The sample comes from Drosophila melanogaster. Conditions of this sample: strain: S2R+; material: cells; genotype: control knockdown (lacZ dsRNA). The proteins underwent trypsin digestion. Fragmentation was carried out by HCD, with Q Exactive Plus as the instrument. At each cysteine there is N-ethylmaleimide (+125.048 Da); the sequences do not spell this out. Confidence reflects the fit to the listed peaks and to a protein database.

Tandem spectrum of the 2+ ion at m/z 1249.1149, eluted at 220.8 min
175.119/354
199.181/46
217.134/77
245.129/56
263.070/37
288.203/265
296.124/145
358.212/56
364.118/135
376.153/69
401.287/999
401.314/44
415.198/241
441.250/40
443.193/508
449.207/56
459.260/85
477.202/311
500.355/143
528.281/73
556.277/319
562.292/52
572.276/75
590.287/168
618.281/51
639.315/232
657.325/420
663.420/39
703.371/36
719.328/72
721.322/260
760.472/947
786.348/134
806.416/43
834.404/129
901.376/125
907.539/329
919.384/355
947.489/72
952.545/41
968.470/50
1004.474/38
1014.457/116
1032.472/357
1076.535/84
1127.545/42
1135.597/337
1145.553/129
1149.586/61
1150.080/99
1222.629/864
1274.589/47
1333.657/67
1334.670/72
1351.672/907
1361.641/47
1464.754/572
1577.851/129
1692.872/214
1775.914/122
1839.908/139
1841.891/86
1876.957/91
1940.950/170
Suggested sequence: QSPFLTMDLLESCFPYVLIR (prob. 0.90)
Mods: only the fixed ones
Formula: C116H177N25O32S2
Theoretical neutral mass: 2496.2433 Da
Precursor mass error: -11.2 ppm
Matched intensity: 63%
Bond coverage: 13 of 19
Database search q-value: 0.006
Protein match: Membrane-associated protein Hem (Hem, P55162)
Observed mass: 2496.215 Da
Stretches of unproven order: Q1-M7
Marked peaks:
175.119	y1
217.134	int(PF-CO)
245.129	int(PF)
288.203	y2
296.124	b3-NH3
358.212	int(PFL)
401.287	y3
443.193	b4-NH3
459.260	int(PFLT)
500.355	y4
556.277	b5-NH3
657.325	b6-NH3
663.420	y5
760.472	y6
907.539	y7
1135.597	y8
1222.629	y9
1333.657	y10-H2O
1334.670	y10-H2O iso1
1351.672	y10
1464.754	y11
1577.851	y12
1692.872	y13